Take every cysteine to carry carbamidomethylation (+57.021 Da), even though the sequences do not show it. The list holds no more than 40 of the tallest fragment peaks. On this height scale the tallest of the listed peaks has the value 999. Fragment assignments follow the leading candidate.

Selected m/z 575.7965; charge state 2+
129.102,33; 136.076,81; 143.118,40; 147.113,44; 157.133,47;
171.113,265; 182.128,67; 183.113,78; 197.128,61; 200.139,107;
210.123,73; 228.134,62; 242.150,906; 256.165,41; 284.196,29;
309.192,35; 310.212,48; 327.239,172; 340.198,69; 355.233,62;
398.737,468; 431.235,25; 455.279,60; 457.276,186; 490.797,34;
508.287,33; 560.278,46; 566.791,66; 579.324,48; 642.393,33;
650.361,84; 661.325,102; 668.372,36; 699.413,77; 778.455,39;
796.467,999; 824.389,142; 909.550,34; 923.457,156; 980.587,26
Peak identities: 923.457: y8 | 824.389: y7 | 200.139: a2 | 661.325: y6 | 136.076: immonium Y | 210.123: b2-H2O | 566.791: prec-H2O(2+) | 228.134: b2 | 560.278: y5 | 309.192: b3-H2O | 431.235: y4
Best hit: QVVYTENAAR, 0.99
Theoretical neutral mass: 1149.5778 Da; Intensity explained: 18%; Observed mass: 1149.578 Da; Residues the ladder does not order: Q1-V2, N7-R10
Apparently also in the isolation window: VAALPGGKPAAAK [z=2] - 147.113: y1 | 171.113: b2 | 242.150: b3 | 355.233: b4 | 457.276: y5 | 642.393: y7 | 699.413: y8 | 796.467: y9 | 909.550: y10 | 980.587: y11

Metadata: Experimental condition: material: biological traces on historical clothing; extract: SDS-PAGE single band, trypsin digest. The digest was prepared with trypsin. Spectra were acquired on Orbitrap Astral.